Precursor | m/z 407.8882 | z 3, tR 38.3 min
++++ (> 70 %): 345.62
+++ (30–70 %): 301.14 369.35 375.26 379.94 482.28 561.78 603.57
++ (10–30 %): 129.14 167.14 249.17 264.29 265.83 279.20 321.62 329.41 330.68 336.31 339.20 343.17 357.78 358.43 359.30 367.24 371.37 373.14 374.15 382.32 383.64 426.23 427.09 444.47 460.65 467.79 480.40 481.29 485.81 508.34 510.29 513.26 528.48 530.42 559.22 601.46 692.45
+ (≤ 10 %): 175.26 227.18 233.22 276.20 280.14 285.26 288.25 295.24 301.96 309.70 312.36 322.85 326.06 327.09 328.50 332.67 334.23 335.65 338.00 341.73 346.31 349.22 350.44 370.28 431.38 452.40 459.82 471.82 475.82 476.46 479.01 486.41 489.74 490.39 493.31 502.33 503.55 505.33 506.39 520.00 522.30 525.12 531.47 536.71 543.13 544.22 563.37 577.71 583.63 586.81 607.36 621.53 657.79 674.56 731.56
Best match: [Gln->pyro-Glu]-QMQHLAGKGIR
Assignment confidence: 0.99
Chemical formula: C52H88N18O14S
Calculated mass: 1220.6448 Da
Matched intensity: 27%
Backbone bonds with an ion: 7 of 10
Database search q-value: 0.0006
Protein's organism: Haloferax volcanii
Precursor neutral mass: 1220.643 Da
Labelled peaks:
y(1) 175.26
y(5) 2+ 265.83
y(2) 288.25
y(6) 2+ 301.14
a(3) 343.17
y(3) 345.62
y(7) 2+ 357.78
b(3) or y(10) 3+ 371.37
b(7) 2+ 375.26
b(9) 2+ 467.79
b(4) 508.34
y(5) 530.42
y(5) iso1 531.47
y(6) 601.46
b(5) 621.53
b(6) 692.45

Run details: The specimen is from Haloferax volcanii. The study maps the protein-protein interaction network of archaeal translation initiation factors and RNA polymerase subunits in Haloferax volcanii. N-terminally His6-tagged baits were overproduced in deletion or wild-type strains, affinity isolated under high salt, and co-isolated proteins identified by LC-MS/MS, with DHFR-overproducing and empty-vector strains as negative controls, in three biological replicates. Experimental condition: material: cytoplasmic extract, nickel affinity eluate; extract: His6-tag co-affinity isolation, tryptic digest. The digest was prepared with trypsin. Spectra were acquired by CID fragmentation; the instrument was LTQ Orbitrap Velos. Fragment m/z values are accurate only to about 0.5.